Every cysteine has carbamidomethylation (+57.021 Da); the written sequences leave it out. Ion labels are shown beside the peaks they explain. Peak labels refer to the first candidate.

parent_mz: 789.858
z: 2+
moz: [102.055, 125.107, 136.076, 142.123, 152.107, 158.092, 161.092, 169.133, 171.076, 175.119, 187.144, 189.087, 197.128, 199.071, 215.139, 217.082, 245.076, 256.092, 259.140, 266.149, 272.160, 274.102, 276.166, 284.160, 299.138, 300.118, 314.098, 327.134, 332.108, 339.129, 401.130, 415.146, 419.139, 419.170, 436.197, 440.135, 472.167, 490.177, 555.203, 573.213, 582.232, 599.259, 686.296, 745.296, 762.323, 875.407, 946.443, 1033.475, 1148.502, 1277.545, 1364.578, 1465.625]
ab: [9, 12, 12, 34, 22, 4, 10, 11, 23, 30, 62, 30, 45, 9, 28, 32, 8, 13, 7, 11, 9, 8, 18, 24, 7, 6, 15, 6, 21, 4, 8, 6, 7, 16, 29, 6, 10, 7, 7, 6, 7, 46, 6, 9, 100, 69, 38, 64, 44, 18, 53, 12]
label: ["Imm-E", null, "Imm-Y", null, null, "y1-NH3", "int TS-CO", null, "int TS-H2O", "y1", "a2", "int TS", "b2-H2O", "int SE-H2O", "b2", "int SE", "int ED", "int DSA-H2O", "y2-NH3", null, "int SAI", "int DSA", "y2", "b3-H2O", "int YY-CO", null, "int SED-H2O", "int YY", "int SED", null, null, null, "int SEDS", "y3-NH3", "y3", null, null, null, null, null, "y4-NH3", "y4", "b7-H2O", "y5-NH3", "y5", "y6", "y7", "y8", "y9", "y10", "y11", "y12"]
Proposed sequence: LTSEDSAIYYCTR (very strong)
Modifications: only the fixed ones; Formula: C67H103N17O25S; Monoisotopic mass: 1577.7032 Da; Explained intensity: 86%; Cleavages seen: 12 of 12; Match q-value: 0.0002; Order taken from the database: none

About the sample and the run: Sample organism: Rattus norvegicus. Scent marks, urine or clitoral gland extracts diluted in 25 mM ammonium bicarbonate, in-solution trypsin digestion; nanoLC C18 (50 cm) 3-40% acetonitrile gradient, Q Exactive or Q Exactive HF, DDA top-10 HCD, label-free quantification. The sample: method: nanoLC-MS/MS, data-dependent acquisition, label-free. The digesting enzyme was trypsin.